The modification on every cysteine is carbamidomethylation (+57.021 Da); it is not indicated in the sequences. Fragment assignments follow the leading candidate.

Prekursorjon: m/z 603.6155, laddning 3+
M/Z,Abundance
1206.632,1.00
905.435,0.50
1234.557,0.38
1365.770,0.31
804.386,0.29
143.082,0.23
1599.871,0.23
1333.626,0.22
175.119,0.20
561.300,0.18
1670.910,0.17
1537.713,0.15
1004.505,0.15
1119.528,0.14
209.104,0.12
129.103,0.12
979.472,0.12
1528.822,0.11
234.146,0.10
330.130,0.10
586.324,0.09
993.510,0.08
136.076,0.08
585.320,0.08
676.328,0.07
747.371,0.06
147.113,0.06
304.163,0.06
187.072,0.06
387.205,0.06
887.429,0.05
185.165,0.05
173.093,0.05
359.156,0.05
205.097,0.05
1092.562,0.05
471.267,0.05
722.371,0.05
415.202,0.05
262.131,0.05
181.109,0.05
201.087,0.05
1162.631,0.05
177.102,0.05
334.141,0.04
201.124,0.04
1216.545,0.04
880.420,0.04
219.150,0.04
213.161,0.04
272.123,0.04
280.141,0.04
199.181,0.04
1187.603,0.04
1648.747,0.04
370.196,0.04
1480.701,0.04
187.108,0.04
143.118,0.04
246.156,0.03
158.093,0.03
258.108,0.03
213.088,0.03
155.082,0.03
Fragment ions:
- 129.103: y1-H2O
- 143.082: b2
- 147.113: y1
- 258.108: internal-AEG
- 272.123: b3
- 330.130: internal-VDD
- 334.141: internal-EGF
- 561.300: y4
- 676.328: y5
- 747.371: y6
- 804.386: y7
- 887.429: y8-H2O
- 905.435: y8
- 1004.505: y9
- 1119.528: y10
- 1216.545: y11-H2O
- 1234.557: y11
- 1333.626: y12
- 1480.701: y13
- 1537.713: y14
- 1648.747: y15-H2O
Top hit: AAEGFVDDVTGADEREK (confidence 99%)
Elemental formula: C75H117N21O31
Calculated monoisotopic mass: 1807.8224 Da
Explained intensity: 42%
Bonds covered: 13 of 16
Observed mass: 1807.825 Da
Stretches of unproven order: E14-E16

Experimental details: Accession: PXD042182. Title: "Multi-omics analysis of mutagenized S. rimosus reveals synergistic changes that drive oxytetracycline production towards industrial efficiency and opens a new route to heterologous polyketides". Species: Streptomyces rimosus subsp. rimosus. The sample: material: cells. Cleaved with trypsin. Mass spectrometer used: Q Exactive HF. The peak lists were processed by MaxQuant, which moves fragments of known charge to their 1+ m/z.